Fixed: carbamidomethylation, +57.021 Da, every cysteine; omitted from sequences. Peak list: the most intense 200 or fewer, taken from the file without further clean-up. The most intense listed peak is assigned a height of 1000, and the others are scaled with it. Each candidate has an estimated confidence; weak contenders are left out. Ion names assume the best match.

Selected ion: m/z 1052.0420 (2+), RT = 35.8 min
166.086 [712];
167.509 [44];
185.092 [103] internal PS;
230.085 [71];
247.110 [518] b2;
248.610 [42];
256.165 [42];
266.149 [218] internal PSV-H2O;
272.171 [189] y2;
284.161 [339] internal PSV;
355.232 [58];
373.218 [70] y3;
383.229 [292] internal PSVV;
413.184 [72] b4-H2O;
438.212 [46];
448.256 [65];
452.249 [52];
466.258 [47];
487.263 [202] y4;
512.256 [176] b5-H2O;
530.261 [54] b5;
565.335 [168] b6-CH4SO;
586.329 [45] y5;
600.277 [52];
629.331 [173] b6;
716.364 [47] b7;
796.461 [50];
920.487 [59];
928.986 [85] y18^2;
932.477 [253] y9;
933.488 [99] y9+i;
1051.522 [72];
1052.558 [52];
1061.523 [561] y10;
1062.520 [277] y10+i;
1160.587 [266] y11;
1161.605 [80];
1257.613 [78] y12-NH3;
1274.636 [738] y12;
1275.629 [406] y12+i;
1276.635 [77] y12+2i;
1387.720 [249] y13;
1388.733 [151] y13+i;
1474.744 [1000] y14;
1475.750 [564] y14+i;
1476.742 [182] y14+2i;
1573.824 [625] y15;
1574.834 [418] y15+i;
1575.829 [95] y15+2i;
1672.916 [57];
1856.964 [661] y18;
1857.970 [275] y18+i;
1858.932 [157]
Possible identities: {"VM(ox)PSVVSINVEGSTTVNTPR": "firm, 99%"}
Mods: oxidation on M2 | Molecular formula: C88H151N25O32S | Error: +0.8 ppm | Share of listed intensity explained: 85% | Backbone bonds with an ion: 12 of 19 | Observed mass: 2102.069 Da

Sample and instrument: The proteins underwent trypsin digestion. The experiment used HCD for fragmentation.